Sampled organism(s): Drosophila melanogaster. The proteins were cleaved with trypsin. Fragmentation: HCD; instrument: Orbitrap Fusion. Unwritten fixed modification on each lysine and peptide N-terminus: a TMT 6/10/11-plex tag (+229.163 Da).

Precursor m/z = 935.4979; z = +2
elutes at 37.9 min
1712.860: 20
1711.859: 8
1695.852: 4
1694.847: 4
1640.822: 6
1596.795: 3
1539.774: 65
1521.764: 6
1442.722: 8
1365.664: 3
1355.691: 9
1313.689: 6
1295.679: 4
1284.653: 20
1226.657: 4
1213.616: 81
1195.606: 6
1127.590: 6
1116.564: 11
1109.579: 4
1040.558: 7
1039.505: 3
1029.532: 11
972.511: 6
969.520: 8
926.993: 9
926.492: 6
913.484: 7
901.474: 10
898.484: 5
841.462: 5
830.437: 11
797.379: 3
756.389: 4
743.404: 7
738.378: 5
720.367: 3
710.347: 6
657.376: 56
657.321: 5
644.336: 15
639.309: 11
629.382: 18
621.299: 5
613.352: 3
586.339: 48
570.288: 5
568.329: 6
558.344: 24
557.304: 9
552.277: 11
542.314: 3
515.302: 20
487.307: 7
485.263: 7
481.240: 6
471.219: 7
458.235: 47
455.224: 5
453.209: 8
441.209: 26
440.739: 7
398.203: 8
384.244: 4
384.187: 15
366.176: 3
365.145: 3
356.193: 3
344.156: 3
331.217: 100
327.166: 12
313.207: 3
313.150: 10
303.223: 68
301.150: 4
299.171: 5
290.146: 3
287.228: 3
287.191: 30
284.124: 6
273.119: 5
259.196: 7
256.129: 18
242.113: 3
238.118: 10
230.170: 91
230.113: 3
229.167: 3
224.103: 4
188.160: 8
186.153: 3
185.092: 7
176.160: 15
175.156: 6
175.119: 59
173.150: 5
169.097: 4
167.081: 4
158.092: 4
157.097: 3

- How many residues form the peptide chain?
  Residues: 18.

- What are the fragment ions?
  internal-PS-CO (157.097), y1-NH3 (158.092), internal-PS-H2O (167.081), internal-AP (169.097), y1 (175.119), internal-PS (185.092), internal-PSG-H2O (224.103), internal-SAA (230.113), intact tag (230.170), internal-PSA-H2O (238.118), internal-PSG (242.113), internal-PSA (256.129), y2-NH3 (273.119), internal-PAD (284.124), y2 (290.146), a1 (303.223), internal-APSG (313.150), internal-PSAA (327.166), b1 (331.217), y3-NH3 (344.156), internal-PSGAA (384.187), y4-NH3 (441.209), y4 (458.235), internal-PSGAAS (471.219), a3 (487.307), b3 (515.302), y5 (557.304), a4 (558.344), b4-H2O (568.329), b4 (586.339), a5 (629.382), y6 (644.336), b5 (657.376), y7 (743.404), y8 (830.437), b7 (841.462), b8 (898.484), y9 (901.474), prec-H2O^2+ (926.492), prec-H2O^2+ isotope (926.993), b9 (969.520), y10 (972.511), y11 (1029.532), b10 (1040.558), b11-H2O (1109.579), y12 (1116.564), b11 (1127.590), y13-H2O (1195.606), y13 (1213.616), b12 (1226.657), y14 (1284.653), b13-H2O (1295.679), b13 (1313.689), y15 (1355.691), y16 (1442.722), y17-H2O (1521.764), y17 (1539.774)

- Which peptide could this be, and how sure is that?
  TPSAAPSGAASVSVPADR
Reliability: 99%
Other possibilities: none close

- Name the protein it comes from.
  Dihydrolipoamide acetyltransferase component of pyruvate dehydrogenase complex (Dbct, Q9VXY3), residues 216 to 233.

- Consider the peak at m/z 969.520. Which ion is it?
  That's b9 at m/z 969.520, in other words the first 9 residues (TPSAAPSGA), charge 1+.